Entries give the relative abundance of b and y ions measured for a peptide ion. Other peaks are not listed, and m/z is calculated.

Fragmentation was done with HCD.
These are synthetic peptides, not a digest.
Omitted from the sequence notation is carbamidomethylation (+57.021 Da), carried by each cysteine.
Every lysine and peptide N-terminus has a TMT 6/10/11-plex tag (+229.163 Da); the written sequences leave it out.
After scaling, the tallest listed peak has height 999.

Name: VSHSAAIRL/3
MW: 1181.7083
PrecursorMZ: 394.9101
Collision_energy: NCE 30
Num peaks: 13
132.102 130 y1
277.168 609 b3++
320.684 350 b4++
329.239 280 b1
356.203 100 b5++
391.722 100 b6++
401.287 160 y3
416.271 999 b2
427.746 40 y8++
472.324 460 y4
543.361 649 y5
553.330 130 b3
630.393 739 y6

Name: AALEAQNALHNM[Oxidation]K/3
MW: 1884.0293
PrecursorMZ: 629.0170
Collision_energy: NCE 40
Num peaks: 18
301.207 190 b1
372.244 370 b2
376.276 340 y1
387.710 130 y4++
444.252 10 y5++
485.328 450 b3
523.311 60 y2
614.371 999 b4
624.849 40 b10++
637.354 120 y3
681.870 30 b11++
685.408 440 b5
774.413 40 y4
813.467 310 b6
887.497 10 y5
927.510 240 b7
998.547 230 b8
1111.631 90 b9

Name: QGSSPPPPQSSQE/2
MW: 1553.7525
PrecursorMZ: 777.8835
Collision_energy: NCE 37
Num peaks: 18
148.060 10 y1
276.119 120 y2
358.229 100 b1
363.151 40 y3
415.250 80 b2
450.183 30 y4
502.282 240 b3
589.314 999 b4
675.294 80 y6
686.367 100 b5
772.347 230 y7
783.420 130 b6
869.400 100 y8
880.473 20 b7
966.453 100 y9
1105.584 70 b9
1192.616 20 b10
1279.648 10 b11